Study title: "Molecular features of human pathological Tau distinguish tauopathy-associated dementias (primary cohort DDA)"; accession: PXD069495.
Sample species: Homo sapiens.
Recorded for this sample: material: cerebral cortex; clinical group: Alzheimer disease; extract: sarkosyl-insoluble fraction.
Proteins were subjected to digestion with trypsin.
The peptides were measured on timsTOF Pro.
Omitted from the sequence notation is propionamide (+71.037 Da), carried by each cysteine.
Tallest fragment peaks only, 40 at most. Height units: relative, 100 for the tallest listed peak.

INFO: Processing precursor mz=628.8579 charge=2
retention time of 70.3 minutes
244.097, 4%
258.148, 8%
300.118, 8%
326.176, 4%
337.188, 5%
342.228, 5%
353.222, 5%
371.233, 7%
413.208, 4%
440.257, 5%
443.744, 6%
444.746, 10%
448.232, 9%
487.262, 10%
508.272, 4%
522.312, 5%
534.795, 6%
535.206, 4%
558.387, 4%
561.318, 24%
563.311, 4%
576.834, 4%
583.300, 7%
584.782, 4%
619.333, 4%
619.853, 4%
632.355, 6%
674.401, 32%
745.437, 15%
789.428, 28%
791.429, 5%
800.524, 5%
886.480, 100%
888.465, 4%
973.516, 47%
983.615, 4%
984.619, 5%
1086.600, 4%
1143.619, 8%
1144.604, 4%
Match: LGLSPDLIVCR (0.99)
Modifications: only the fixed ones
Monoisotopic mass: 1255.6958 Da
Precursor error: +4.3 ppm
Matched intensity: 70%
Neutral mass: 1255.701 Da
Order not shown by the fragments: V9-R11
Interpreted peaks: 886.480 = y7 | 973.516 = y8 | 674.401 = y5 | 789.428 = y6 | 561.318 = y4 | 487.262 = y8^2 | 448.232 = y3 | 300.118 = internal SPD | 1143.619 = y10 | 371.233 = b4 | 534.795 = y9-18^2 | 443.744 = y7^2 | 353.222 = b4-18 | 563.311 = y10-18^2 | 619.853 = prec-18^2 | 1086.600 = y9